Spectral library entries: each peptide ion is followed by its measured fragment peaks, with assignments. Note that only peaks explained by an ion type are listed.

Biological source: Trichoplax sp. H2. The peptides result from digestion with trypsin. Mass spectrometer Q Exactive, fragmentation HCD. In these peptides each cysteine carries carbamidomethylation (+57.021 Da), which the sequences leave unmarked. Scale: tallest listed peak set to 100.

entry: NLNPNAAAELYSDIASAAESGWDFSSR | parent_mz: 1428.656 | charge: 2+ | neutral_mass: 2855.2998
m/z|Relative intensity|label
1299.557|100|y12
1848.796|73|y17
1370.581|71|y13
1685.734|70|y16
1141.490|62|y10
228.133|60|b2
496.248|52|y4
1212.527|42|y11
941.411|40|y8
1070.458|39|y9
2090.946|37|y19
1258.567|35|y24++ isotope
349.182|23|y3
212.103|21|int. NP
554.251|21|int. PNAAAE
678.321|20|b7-NH3
1961.859|19|y18
283.139|19|int. PNA
1598.695|17|y15
854.375|17|y7
2515.133|16|y24
611.278|15|y5
2233.021|15|y21
425.211|13|int. PNAAA
1258.061|13|y24++
607.280|13|b6-NH3
766.380|12|b8
695.346|12|b7
624.307|11|b6
354.177|10|int. PNAA
200.138|10|a2
Certainty: firm

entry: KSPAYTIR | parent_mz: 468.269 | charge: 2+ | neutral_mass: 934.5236
m/z|Relative intensity|label
84.081|100|imm. K-NH3
360.704|36|y6++
720.403|36|y6
70.066|27|imm. P
198.124|17|b2-H2O
216.134|15|b2
86.097|15|imm. L/I
552.315|13|y4
175.118|11|y1
623.355|11|y5
141.102|10|int. PA-CO
169.097|8|int. PA
199.107|8|b2-NH3
459.261|7|precursor-H2O++
807.429|7|y7
101.108|6|a1
136.075|2|imm. Y
389.250|2|y3
404.225|2|y7++
332.159|2|int. PAY
Certainty: firm